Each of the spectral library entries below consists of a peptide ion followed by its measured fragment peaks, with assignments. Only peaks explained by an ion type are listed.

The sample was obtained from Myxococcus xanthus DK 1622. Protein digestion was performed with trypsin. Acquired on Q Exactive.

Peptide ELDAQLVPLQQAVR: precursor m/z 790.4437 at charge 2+
m/z 175.119 I 16 [y1]
m/z 187.072 I 4 [internal DA]
m/z 197.129 I 4 [internal VP]
m/z 200.104 I 10 [internal AQ]
m/z 215.141 I 7 [a2]
m/z 225.124 I 8 [b2-H2O]
m/z 243.135 I 2 [b2]
m/z 313.188 I 3 [internal AQL]
m/z 315.131 I 9 [internal DAQ]
m/z 340.150 I 16 [b3-H2O]
m/z 358.163 I 7 [b3]
m/z 411.190 I 9 [b4-H2O]
m/z 428.217 I 7 [internal LDAQ]
m/z 539.250 I 6 [b5-H2O]
m/z 557.258 I 7 [b5]
m/z 652.333 I 6 [b6-H2O]
m/z 794.462 I 3 [y7-NH3]
m/z 811.479 I 100 [y7]
m/z 910.548 I 32 [y8]
m/z 1023.636 I 18 [y9]
m/z 1151.694 I 11 [y10]
Probability: 99%

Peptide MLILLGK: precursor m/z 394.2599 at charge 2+
m/z 84.082 I 12 [imm. K-NH3]
m/z 86.097 I 47 [imm. L/I]
m/z 101.108 I 1 [imm. K]
m/z 104.053 I 91 [imm. M]
m/z 129.102 I 18 [y1-H2O]
m/z 130.086 I 8 [y1-NH3]
m/z 147.113 I 18 [y1]
m/z 186.124 I 7 [y2-H2O]
m/z 187.108 I 1 [y2-NH3]
m/z 199.181 I 17 [internal LI-CO]
m/z 204.134 I 43 [y2]
m/z 217.137 I 100 [a2]
m/z 227.175 I 31 [internal LI]
m/z 245.132 I 23 [b2]
m/z 284.196 I 2 [internal LLG]
m/z 317.218 I 41 [y3]
m/z 340.259 I 11 [internal LIL]
m/z 358.216 I 2 [b3]
m/z 397.280 I 2 [internal ILLG]
m/z 430.302 I 24 [y4]
m/z 543.387 I 31 [y5]
m/z 656.470 I 14 [y6]
Probability: 99%

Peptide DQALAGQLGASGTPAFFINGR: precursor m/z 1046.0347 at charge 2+
m/z 175.120 I 6 [y1]
m/z 185.129 I 5 [internal AL]
m/z 186.087 I 5 [internal GQ]
m/z 232.141 I 10 [y2]
m/z 244.093 I 43 [b2]
m/z 257.125 I 9 [internal AGQ]
m/z 298.103 I 3 [b3-NH3]
m/z 313.187 I 4 [internal QAL]
m/z 315.130 I 84 [b3]
m/z 346.184 I 18 [y3]
m/z 370.209 I 8 [internal LAGQ]
m/z 400.220 I 6 [a4]
m/z 410.204 I 4 [b4-H2O]
m/z 428.214 I 22 [b4]
m/z 459.268 I 15 [y4]
m/z 481.243 I 6 [b5-H2O]
m/z 482.229 I 6 [b5-NH3]
m/z 499.252 I 18 [b5]
m/z 556.273 I 5 [b6]
m/z 606.337 I 20 [y5]
m/z 666.320 I 3 [b7-H2O]
m/z 667.305 I 5 [b7-NH3]
m/z 684.329 I 10 [b7]
m/z 753.406 I 11 [y6]
m/z 779.399 I 5 [b8-H2O]
m/z 780.393 I 4 [b8-NH3]
m/z 797.416 I 11 [b8]
m/z 921.494 I 61 [y8]
m/z 1022.544 I 6 [y9]
m/z 1079.565 I 30 [y10]
m/z 1148.577 I 4 [y11-H2O]
m/z 1166.596 I 40 [y11]
m/z 1237.635 I 18 [y12]
m/z 1250.608 I 4 [b14-NH3]
m/z 1276.651 I 5 [y13-H2O]
m/z 1277.634 I 5 [y13-NH3]
m/z 1294.653 I 100 [y13]
m/z 1407.738 I 46 [y14]
m/z 1518.775 I 4 [y15-NH3]
m/z 1535.793 I 8 [y15]
m/z 1575.793 I 7 [y16-NH3]
m/z 1592.817 I 47 [y16]
m/z 1663.857 I 26 [y17]
m/z 1776.934 I 4 [y18]
Probability: 99%